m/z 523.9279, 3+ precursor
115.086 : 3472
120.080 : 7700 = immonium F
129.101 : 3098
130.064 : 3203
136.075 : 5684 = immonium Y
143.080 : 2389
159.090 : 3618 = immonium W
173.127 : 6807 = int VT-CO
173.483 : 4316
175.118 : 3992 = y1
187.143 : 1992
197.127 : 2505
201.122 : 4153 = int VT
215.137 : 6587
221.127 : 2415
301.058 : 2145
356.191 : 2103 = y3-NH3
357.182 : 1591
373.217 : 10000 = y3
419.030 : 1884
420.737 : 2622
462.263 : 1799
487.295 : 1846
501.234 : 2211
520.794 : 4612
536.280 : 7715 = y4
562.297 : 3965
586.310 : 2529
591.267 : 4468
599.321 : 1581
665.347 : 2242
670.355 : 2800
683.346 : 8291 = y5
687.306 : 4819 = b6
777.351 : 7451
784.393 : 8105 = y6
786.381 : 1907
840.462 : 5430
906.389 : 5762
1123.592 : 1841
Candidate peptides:
1) ADKDAWVTFYPTR, 99%
Formula: C73H104N18O21; Error: -0.3 ppm; Explained intensity: 45%; Observed mass: 1568.762 Da

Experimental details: Species sampled: Labeo rohita. Recorded for this sample: material: intestine tissue; treatment: vehicle (PBS injection); time: 48 hours post infection. Proteins were subjected to digestion with trypsin. MS instrument: Orbitrap Fusion | fragmentation: HCD.